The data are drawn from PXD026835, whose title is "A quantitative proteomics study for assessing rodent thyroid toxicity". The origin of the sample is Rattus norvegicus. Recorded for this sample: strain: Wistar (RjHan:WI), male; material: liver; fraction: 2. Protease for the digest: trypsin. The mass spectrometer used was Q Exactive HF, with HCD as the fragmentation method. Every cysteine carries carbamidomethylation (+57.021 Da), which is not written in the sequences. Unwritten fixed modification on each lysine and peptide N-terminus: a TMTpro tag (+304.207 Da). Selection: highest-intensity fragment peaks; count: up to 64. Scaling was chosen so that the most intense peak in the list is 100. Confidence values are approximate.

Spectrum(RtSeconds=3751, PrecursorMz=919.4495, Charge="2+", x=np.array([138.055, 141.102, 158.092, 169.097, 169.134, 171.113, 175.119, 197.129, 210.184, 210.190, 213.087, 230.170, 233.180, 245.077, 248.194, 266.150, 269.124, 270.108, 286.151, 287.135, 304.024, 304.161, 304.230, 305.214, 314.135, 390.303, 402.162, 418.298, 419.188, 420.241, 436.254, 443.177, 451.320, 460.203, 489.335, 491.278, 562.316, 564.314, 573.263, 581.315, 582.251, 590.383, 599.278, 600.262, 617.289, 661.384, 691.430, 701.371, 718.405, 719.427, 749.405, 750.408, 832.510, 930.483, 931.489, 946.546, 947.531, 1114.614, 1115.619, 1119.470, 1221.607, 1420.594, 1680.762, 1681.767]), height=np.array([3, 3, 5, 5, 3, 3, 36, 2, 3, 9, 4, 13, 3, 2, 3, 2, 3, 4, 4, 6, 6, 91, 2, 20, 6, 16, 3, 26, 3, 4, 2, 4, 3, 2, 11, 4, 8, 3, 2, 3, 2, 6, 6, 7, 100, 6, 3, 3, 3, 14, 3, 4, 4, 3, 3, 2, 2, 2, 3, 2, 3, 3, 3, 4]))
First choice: IATELNCDPTDER
How sure: almost certain, 99%
Modifications: only the fixed ones
Elemental formula: C69[13C]7H125N19[15N]2O29S
Monoisotopic mass: 1836.8848 Da
Mass error: -0.2 ppm
Matched intensity: 73%
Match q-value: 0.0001
Protein: Kynureninase (Kynu, P70712)
Precursor neutral mass: 1836.884 Da
Stretches of unproven order: C7-D8, P9-T10
Assignments:
158.092	y1-NH3
175.119	y1
213.087	DP internal
245.077	DE internal
286.151	y2-H2O
287.135	y2-NH3
304.161	y2
305.214	tag ion
314.135	DPT internal
390.303	a1
402.162	y3-NH3
418.298	b1
419.188	y3
443.177	PTDE internal
489.335	b2
590.383	b3
599.278	y5-H2O
600.262	y5-NH3
617.289	y5
691.430	a4
719.427	b4
832.510	b5
946.546	b6
1119.470	y9
1221.607	b8
1420.594	y12